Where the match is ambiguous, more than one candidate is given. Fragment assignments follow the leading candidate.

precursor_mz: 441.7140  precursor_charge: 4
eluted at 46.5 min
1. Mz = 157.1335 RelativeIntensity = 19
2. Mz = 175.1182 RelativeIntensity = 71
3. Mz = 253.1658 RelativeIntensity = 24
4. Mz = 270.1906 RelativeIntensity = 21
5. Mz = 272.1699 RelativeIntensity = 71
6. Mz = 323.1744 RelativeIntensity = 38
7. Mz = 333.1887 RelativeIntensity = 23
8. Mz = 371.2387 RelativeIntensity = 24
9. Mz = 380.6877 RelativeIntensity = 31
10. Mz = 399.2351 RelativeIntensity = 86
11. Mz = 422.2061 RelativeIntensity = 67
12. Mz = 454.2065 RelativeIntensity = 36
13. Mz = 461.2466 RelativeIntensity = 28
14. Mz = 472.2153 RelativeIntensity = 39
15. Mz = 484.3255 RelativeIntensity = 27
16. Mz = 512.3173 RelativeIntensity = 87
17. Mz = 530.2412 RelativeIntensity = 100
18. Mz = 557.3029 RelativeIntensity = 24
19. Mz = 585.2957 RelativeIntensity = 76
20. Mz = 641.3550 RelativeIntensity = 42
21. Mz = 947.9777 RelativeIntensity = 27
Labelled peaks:
mz,ion
175.1182,y1 +R
323.1744,y5²⁺
380.6877,y6²⁺ +D
454.2065,y7²⁺ +M(ox)
270.1906,b2 +IR
399.2351,b3 +E
512.3173,b4 +L
641.3550,b5 +E
422.2061,y7-CH4SO²⁺
253.1658,b2-NH3
371.2387,a3
484.3255,a4
Peptide call: IRELESEM(ox)DAENRR
Match confidence: 0.99
Next best: none in contention
Calculated mass: 1762.8268 Da | Mass error: +0.0 ppm

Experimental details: Experimental condition: organism: Trichodesmium; material: colonies of mixed morphology; setting: open ocean surface, subtropical Atlantic; extract: SDS protein extract, tryptic digest. Protease for the digest: trypsin. Source instrument: Q Exactive HF.